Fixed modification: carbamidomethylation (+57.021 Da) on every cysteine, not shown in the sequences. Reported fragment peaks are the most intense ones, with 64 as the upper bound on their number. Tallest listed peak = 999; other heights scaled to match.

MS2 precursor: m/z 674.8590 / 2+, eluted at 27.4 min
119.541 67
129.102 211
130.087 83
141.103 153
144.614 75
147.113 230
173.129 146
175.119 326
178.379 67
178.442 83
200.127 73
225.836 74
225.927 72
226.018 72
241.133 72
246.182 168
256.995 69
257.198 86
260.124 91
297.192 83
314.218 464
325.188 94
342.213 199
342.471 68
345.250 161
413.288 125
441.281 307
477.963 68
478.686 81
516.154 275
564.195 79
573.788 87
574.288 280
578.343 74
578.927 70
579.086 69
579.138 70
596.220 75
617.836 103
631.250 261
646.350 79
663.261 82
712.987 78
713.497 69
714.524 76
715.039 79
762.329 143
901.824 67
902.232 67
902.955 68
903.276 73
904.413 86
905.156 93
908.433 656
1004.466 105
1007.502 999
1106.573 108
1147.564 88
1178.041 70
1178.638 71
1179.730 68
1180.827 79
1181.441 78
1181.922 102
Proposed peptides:
1) K[GG]VVGCSCVVVK 99%
Modified residues: a diglycine remnant of ubiquitin on K1 | Chemical formula: C56H101N17O17S2 | Backbone bonds with an ion: 6 of 10 | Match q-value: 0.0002 | Order not fixed by the main ion series: G4-V8
Ions assigned:
- 1007.502: y9
- 908.433: y8
- 314.218: a2
- 441.281: b3
- 147.113: y1
- 129.102: y1-H2O
- 342.213: b2
- 246.182: y2
- 345.250: y3
- 413.288: a3
- 1106.573: y10
- 1004.466: b8
- 325.188: b2-NH3
- 130.087: y1-NH3

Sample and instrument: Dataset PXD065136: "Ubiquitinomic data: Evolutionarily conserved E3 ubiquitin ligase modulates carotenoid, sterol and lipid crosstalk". Sample organism: Phaffia rhodozyma. Recorded for this sample: strain: CBS 6938; genotype: wild type; material: cells; time: 12 h culture; extract: K-ε-GG ubiquitin remnant peptide enrichment. Enzyme used for proteolysis: trypsin. Note that the data were acquired on Q Exactive HF-X with HCD fragmentation.